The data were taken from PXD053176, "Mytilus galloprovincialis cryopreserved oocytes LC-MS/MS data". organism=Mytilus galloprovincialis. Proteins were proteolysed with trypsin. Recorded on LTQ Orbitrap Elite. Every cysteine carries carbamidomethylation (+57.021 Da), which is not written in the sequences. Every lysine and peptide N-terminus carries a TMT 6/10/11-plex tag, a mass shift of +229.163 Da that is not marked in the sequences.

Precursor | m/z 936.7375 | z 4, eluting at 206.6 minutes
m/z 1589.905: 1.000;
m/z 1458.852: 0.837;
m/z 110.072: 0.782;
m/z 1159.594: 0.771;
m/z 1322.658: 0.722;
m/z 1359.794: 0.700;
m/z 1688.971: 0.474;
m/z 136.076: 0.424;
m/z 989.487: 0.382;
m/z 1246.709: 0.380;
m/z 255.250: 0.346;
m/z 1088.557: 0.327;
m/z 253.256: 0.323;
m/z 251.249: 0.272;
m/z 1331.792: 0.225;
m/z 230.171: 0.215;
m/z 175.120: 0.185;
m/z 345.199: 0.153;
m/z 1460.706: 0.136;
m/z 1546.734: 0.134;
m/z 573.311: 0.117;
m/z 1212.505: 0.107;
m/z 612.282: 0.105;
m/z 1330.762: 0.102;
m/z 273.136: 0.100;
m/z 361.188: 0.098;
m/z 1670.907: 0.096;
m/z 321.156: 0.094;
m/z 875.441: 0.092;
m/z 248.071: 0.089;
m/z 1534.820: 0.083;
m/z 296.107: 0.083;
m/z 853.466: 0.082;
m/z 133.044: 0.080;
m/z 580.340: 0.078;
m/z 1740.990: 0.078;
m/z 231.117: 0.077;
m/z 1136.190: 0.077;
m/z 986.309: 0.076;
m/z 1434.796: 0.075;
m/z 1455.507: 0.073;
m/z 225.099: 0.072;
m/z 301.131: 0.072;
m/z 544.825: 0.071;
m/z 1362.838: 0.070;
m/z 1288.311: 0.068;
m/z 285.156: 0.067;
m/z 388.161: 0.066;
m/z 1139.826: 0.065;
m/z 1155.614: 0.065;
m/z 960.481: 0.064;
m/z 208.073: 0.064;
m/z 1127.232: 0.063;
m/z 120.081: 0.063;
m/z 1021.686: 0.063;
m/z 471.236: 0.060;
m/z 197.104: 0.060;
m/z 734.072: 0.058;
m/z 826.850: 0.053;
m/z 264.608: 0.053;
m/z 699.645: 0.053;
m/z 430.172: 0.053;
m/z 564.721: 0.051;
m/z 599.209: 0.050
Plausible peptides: {"DLDKTGASLVMVVSCYSHYAVNFVYQYR": 0.99}
Mods: only the fixed ones; Chemical formula: C164[13C]8H261N39[15N]2O48S2; Mass error: +8.4 ppm; Protein's organism: Mytilus galloprovincialis; Measured neutral mass: 3742.921 Da; Stretches of unproven order: L2-D3, K4-G6, V13-H18, F23-Y27
Labelled peaks: 175.12 -> y1+, 875.44 -> y6+, 989.49 -> y7+, 1088.56 -> y8+, 1159.59 -> y9+, 1322.66 -> y10+, 345.20 -> b1+, 573.31 -> b3+, 544.83 -> b6++, 580.34 -> b7++, 1246.71 -> b8+, 1359.79 -> b9+, 1458.85 -> b10+, 1589.91 -> b11+, 1688.97 -> b12+, 321.16 -> y2-NH3+, 612.28 -> y4-NH3+, 1331.79 -> a9+, 197.10 -> internal SH-CO, 225.10 -> internal SH, 231.12 -> internal VM, 248.07 -> internal SC, 273.14 -> internal HY-CO, 285.16 -> internal AVN, 301.13 -> internal HY, 361.19 -> internal VNF, 388.16 -> internal YSH, 471.24 -> internal HYAV, 110.07 -> Imm-H, 120.08 -> Imm-F, 133.04 -> Imm-C(cam), 136.08 -> Imm-Y, 230.17 -> intact tag